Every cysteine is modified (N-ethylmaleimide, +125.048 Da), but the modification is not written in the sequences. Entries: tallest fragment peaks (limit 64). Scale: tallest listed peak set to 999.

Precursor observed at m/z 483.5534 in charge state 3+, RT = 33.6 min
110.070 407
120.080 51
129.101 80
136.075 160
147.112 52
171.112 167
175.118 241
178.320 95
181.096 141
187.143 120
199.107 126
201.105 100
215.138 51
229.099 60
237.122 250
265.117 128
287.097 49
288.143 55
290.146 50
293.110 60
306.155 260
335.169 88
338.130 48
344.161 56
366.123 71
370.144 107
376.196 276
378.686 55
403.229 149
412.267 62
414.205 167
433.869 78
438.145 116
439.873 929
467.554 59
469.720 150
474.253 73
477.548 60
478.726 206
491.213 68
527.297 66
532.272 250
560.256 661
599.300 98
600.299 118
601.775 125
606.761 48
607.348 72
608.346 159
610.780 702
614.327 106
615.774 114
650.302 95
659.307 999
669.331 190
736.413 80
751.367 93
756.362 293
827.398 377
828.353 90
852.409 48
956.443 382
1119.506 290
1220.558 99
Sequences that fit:
#1 MPTYEASHELDR (prob. 99%)
Formula: C61H93N17O22S | Monoisotopic mass: 1447.6402 Da | Matched intensity: 74% | Residues the ladder does not order: none
Marked peaks: imm(H) 110.07, imm(Y) 136.08, internal-PT-CO 171.11, y1 175.12, internal-PT-H2O 181.10, internal-PT 199.11, a2 201.11, b2 229.10, internal-TY-CO 237.12, internal-TY 265.12, y2 290.15, internal-YE 293.11, y5^2 335.17, y6^2 378.69, y3 403.23, y7^2 414.21, y11^3 439.87, y8-H2O^2 469.72, precursor-H2O^3 477.55, y8^2 478.73, internal-PTYE 491.21, y4 532.27, y9^2 560.26, y10-H2O^2 601.78, y10^2 610.78, y11-H2O^2 650.30, y11^2 659.31, y5 669.33, y6 756.36, y7 827.40, y8 956.44, y9 1119.51, y10 1220.56

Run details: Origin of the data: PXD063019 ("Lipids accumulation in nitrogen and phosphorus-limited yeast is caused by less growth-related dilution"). Organisms in this study: Yarrowia lipolytica and Rhodotorula toruloides. Conditions of this sample: strain: IFO0880; material: cells; method: label-free data-dependent acquisition, Orbitrap Fusion Lumos. The peptides come from proteins digested with trypsin. The data were collected using HCD fragmentation.